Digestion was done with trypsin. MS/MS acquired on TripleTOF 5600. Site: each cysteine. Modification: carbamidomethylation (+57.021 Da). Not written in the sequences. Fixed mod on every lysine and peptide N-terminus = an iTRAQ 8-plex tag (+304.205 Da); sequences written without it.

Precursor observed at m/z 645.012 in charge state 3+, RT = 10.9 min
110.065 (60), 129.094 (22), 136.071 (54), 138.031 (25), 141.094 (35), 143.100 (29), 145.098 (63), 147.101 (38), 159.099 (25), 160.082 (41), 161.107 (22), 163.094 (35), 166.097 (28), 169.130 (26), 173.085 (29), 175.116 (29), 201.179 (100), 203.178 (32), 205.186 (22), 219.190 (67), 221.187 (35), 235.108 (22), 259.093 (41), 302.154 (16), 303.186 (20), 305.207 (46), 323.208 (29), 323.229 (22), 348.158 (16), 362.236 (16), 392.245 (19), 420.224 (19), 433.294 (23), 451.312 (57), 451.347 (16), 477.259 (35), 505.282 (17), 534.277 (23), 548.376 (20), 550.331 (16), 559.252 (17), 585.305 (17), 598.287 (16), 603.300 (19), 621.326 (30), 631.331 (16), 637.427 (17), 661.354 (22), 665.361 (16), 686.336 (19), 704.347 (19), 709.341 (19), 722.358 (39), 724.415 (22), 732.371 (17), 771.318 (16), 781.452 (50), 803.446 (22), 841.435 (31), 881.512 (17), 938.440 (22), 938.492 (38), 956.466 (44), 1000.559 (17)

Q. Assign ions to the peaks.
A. 451.312 y1 +K | 724.415 y4 +GES | 362.236 b1 +G | 477.259 b2 +D | 534.277 b3 +G | 621.326 b4 +S | 722.358 b5 +T | 956.466 b7 +FS | 603.300 b4-H2O | 704.347 b5-H2O | 938.440 b7-H2O

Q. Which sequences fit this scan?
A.
1. GDGSTFSPVGGESK [0.99]

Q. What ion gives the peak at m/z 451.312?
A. m/z 451.312 is assigned as y1, that is, the last residue (K), charge 1+.

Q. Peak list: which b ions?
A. b1, b2, b3, b4, b5 and b7.

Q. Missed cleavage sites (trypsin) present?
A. Missed cleavages: none.

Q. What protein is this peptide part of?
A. PPIase cyclophilin-type domain-containing protein (Ahy_B03g066400, A0A445A451), residues 285 to 298 (not unique: other genes encoding it, 1).